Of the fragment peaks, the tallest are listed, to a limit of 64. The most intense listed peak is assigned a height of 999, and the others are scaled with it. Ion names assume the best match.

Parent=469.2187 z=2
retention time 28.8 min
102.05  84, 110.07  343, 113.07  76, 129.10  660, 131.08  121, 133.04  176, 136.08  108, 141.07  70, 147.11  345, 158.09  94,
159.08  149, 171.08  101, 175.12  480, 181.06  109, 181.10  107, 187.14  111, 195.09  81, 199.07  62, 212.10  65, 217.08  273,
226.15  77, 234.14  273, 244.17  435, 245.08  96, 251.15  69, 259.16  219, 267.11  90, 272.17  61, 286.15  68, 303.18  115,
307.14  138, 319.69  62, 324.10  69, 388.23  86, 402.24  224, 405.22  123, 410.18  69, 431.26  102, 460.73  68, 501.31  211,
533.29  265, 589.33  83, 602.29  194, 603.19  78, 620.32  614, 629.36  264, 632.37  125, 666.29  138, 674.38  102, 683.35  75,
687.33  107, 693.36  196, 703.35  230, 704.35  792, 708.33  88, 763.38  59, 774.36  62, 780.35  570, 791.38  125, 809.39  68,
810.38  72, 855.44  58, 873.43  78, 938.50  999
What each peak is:
  147.11 y1 +K
  693.36 y7
  245.08 b2 +DE
  129.10 y1-H2O
  629.36 y7-CH4SO
  217.08 a2
  102.05 imm. E
Plausible peptides:
* DEGAM(ox)GTLK (0.90)
Theoretical neutral mass: 936.4222 Da
Matched intensity: 16%
Backbone bonds with an ion: 2 of 8
Protein match: Fibrous sheath-interacting protein 2 (g.27574, A0A1B6EJS3)
Observed mass: 936.423 Da
Residues whose order the peaks leave open: D1-E2, G3-L8

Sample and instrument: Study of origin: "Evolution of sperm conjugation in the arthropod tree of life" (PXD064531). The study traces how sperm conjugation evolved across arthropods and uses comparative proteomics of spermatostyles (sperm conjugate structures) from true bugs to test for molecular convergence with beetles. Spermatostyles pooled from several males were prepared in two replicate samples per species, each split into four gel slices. Conditions of this sample: organism: Cuerna striata; material: spermatostyles (pooled from several males); extract: SDS-PAGE gel slice, in-gel tryptic digest; fraction: gel slice 2. Digested with trypsin. Mass spectrometer: Orbitrap Fusion Lumos.